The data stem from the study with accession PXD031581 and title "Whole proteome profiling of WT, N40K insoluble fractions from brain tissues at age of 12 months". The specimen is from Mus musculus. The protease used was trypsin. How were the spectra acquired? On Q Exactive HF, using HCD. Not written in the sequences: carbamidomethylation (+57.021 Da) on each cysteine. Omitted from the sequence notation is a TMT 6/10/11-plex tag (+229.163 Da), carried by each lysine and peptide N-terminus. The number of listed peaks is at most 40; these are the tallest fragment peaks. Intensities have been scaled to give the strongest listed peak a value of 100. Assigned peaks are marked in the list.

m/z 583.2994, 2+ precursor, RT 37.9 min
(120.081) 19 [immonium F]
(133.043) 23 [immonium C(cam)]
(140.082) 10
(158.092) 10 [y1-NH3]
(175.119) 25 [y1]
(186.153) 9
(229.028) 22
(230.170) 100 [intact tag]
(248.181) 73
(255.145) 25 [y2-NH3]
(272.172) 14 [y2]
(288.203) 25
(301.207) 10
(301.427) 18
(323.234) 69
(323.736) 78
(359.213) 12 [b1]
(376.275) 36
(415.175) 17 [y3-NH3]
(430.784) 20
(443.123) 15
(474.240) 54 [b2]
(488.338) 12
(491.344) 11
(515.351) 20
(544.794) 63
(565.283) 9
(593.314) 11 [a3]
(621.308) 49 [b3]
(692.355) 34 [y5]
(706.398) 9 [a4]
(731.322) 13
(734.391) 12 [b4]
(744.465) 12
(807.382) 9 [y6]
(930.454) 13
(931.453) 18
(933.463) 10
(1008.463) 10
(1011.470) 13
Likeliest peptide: EDFICPR, almost certain
Modifications: only the fixed ones
Formula: C48[13C]4H81N12[15N]O15S
Matched intensity: 42%
Taxon: Mus musculus
Precursor neutral mass: 1164.584 Da
Residues whose order the peaks leave open: none